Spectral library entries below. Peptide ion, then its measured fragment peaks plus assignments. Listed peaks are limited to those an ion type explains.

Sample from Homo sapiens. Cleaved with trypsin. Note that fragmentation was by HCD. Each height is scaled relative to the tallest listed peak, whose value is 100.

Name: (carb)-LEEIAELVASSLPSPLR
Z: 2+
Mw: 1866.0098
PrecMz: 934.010
mass_to_charge: [129.102,157.096,175.118,243.133,259.091,286.138,314.170,368.229,371.228,372.174,385.252,387.188,415.180,443.211,500.271,528.263,551.328,552.311,569.338,599.300,682.421,728.342,769.453,841.425,856.484,927.521,940.495,1011.526,1026.588,1080.552,1139.672,1268.714,1339.753,1452.837]
h: [9,13,16,8,20,26,7,9,4,15,10,6,79,6,7,79,6,10,100,58,33,62,27,35,54,64,21,5,50,5,22,19,27,4]
assignment: ["a(1)","b(1)","y(1)","EI internal","EE internal","b(2)","EIA internal","y(3)-NH3","LVAS internal","EEI internal","y(3)","a(3)","b(3)","EEIA internal","a(4)","b(4)","y(5)-H2O","y(5)-NH3","y(5)","b(5)","y(6)","b(6)","y(7)","b(7)","y(8)","y(9)","b(8)","b(9)","y(10)","b(10)-H2O","y(11)","y(12)","y(13)","y(14)"]
Chance of being right: 99%

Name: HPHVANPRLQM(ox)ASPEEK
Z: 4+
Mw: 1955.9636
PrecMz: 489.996
mass_to_charge: [102.055,110.071,129.102,130.086,147.113,171.112,186.592,199.108,227.103,235.118,236.126,237.135,251.629,258.145,271.645,276.155,328.668,354.168,356.145,372.178,384.212,433.226,455.251,484.244,485.743,502.250,575.815,589.283,649.341,651.331,660.329,684.861,708.345,719.371,728.377,743.865]
h: [17,84,51,35,56,12,14,11,14,51,38,11,14,33,28,46,23,32,15,72,49,30,19,18,23,100,45,37,21,38,21,21,29,12,12,27]
assignment: ["imm. E","imm. H","y(1)-H2O","y(1)-NH3","y(1)","VA internal","b(3)²⁺","PE-CO internal","PE internal","b(2)","b(4)²⁺","HV internal","y(4)²⁺","y(2)-H2O","b(5)²⁺","y(2)","b(6)²⁺","b(3)-H2O","PEE internal","b(3)","b(10)³⁺","b(11)³⁺","b(8)²⁺","y(4)-H2O","precursor-NH3⁴⁺","y(4)","b(10)²⁺","y(5)","b(11)²⁺","y(11)²⁺","y(6)","b(12)²⁺","y(12)²⁺","b(13)-H2O²⁺","b(13)²⁺","y(13)²⁺"]
Chance of being right: 99%